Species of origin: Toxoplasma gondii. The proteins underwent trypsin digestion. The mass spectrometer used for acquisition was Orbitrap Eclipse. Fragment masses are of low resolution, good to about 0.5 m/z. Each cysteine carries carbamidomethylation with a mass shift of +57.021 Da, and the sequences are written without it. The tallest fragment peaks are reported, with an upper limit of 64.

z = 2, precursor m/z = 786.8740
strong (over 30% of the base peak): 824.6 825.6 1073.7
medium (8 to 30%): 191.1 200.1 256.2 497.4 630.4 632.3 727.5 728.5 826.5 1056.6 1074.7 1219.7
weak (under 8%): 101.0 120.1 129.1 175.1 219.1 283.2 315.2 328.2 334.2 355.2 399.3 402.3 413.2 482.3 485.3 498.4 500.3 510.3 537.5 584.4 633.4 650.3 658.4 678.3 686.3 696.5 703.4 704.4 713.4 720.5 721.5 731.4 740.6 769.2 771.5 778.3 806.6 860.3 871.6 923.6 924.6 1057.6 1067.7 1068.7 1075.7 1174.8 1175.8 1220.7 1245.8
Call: AFDGDGSVPPPMSPAK (secure, 99%)
Chemical formula: C69H105N17O23S; Monoisotopic mass: 1571.7290 Da; Precursor mass error: +2.8 ppm; Matched intensity: 47%; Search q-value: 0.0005; Protein's organism: Toxoplasma gondii; Measured neutral mass: 1571.733 Da; Residues the ladder does not order: A1-F2, G4-D5, G6-S7, P11-M12, P14-K16
Peak assignments:
| m/z | ion |
|---|---|
| 824.6 | y8 |
| 825.6 | y8+i |
| 727.5 | y7 |
| 728.5 | y7+i |
| 200.1 | y2-H2O |
| 191.1 | a2 |
| 630.4 | y6 |
| 632.3 | b7-H2O |
| 923.6 | y9 |
| 731.4 | b8-H2O |
| 120.1 | Imm-F |
| 315.2 | y3 |
| 334.2 | b3 |
| 219.1 | b2 |
| 924.6 | y9+i |
| 650.3 | b7 |
| 1067.7 | y11 |
| 806.6 | y8-H2O |
| 402.3 | y4 |
| 129.1 | y1-H2O |
| 1068.7 | y11+i |